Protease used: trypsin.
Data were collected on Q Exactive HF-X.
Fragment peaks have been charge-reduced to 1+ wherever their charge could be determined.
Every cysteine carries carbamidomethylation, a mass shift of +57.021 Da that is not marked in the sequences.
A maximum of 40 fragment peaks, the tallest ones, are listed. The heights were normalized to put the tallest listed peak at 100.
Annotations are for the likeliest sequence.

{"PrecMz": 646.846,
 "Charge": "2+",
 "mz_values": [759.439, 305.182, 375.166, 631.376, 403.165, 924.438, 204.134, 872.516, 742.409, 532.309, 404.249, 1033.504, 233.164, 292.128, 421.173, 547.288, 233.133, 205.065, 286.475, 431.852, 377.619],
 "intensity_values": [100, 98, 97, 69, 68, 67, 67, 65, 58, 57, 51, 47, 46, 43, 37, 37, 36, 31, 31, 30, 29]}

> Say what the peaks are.
ion	m/z
y2	204.13
y3	305.18
y4	404.25
y5	532.31
y6	631.38
y7	759.44
y8	872.52
b4	421.17
y7-NH3	742.41
b4-H2O	403.17
internal SGF	292.13

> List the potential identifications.
* ESGFIQVQVTGK: 0.99

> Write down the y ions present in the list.
y2, y3, y4, y5, y6, y7 and y8.

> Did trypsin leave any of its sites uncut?
No missed sites.

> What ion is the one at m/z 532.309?
m/z 532.309 is assigned as y5, that is, the last 5 residues (QVTGK), charge 1+.

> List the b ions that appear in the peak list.
b4.